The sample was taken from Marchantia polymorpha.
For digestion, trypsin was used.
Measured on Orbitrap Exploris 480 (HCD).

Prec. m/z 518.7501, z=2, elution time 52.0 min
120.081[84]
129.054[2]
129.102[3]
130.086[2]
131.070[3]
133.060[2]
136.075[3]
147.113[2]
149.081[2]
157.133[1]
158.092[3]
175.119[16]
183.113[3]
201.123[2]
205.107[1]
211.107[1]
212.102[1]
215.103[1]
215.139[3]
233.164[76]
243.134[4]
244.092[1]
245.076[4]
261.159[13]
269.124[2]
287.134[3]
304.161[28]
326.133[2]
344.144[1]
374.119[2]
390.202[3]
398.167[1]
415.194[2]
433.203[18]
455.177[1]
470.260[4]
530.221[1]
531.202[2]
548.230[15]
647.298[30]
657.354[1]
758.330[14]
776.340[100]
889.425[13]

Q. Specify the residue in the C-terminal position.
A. Arginine [R].

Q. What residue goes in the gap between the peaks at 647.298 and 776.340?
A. The two peaks differ by 129.042; this matches glutamate (E), residue mass 129.043.

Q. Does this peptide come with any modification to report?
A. Modifications to report: none.

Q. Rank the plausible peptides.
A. FIEVDEER
Assignment confidence: almost certain, 99%
Other candidates: none

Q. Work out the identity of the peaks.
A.
120.081  F immonium
158.092  y1-17
175.119  y1
215.103  VD internal
215.139  IE-28 internal
233.164  a2
243.134  IE internal
245.076  DE internal
261.159  b2
287.134  y2-17
304.161  y2
326.133  EVD-18 internal
344.144  EVD internal
374.119  DEE internal
390.202  b3
415.194  y3-18
433.203  y3
530.221  y4-18
531.202  y4-17
548.230  y4
647.298  y5
758.330  y6-18
776.340  y6
889.425  y7